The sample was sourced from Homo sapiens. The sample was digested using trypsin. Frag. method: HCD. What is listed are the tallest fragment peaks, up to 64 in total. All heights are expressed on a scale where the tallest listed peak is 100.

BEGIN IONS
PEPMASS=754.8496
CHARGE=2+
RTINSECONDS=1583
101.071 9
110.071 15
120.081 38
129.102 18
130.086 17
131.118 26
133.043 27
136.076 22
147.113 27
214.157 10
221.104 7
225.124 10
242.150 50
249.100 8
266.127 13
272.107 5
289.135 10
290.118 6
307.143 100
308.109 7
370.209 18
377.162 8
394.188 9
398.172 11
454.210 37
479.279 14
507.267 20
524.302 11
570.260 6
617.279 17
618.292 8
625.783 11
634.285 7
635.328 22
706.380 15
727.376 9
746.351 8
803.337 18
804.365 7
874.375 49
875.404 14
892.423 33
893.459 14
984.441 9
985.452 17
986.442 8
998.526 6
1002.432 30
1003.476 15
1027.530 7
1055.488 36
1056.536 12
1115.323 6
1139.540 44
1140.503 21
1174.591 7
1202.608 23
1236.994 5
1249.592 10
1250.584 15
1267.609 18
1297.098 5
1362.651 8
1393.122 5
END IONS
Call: LQQHQAGEYFC[Carbamidomethyl]K (99%)
Calculated mass: 1507.6878 Da
Cleavages seen: 9 of 11
Labelled peaks: {"147.11": "y1", "307.14": "y2", "454.21": "y3", "617.28": "y4", "803.34": "y6", "874.38": "y7", "1002.43": "y8", "634.29": "y10^2", "242.15": "b2", "370.21": "b3", "507.27": "b4", "635.33": "b5", "892.42": "b8", "1055.49": "b9", "129.10": "y1-18", "130.09": "y1-17", "289.14": "y2-18", "290.12": "y2-17", "225.12": "b2-17", "618.29": "b5-17", "875.40": "b8-17", "214.16": "a2", "266.13": "internal-QH", "308.11": "internal-FC[Carbamidomethyl]", "101.07": "Imm-Q", "110.07": "Imm-H", "120.08": "Imm-F", "133.04": "Imm-C(cam)", "136.08": "Imm-Y"}